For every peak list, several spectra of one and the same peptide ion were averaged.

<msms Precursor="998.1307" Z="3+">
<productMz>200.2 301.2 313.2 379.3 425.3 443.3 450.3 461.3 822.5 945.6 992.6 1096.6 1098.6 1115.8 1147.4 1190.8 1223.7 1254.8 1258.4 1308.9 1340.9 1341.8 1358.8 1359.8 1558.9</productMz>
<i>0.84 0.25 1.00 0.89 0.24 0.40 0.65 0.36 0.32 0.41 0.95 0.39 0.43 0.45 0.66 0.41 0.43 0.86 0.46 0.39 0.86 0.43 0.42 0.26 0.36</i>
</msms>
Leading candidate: QAITAAGSGC(+57.02)M(+15.99)AALDAEHYLQEVGAQEGK
Posterior probability: 0.90
PTMs: carbamidomethylation on C10 and oxidation on M11; Monoisotopic mass: 2991.3702 Da; Intensity explained: 52%; Order taken from the database: Q1-A2, T4-A5, A6-G7, G9-D15, A16-E17, H18-L20, Q21-A25, Q26-K29
Peak identities: 461.3 (y4) | 945.6 (y9) | 1358.8 (y12) | 1558.9 (y14) | 1147.4 (y21++) | 1190.8 (y22++) | 1254.8 (y24++) | 1340.9 (y26++) | 200.2 (b2) | 313.2 (b3) | 443.3 (y4-H2O) | 1359.8 (y12 iso1)

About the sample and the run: The sample was prepared from Zea mays. Fragmentation method: HCD. Expect fragment mass errors of up to 0.5 m/z.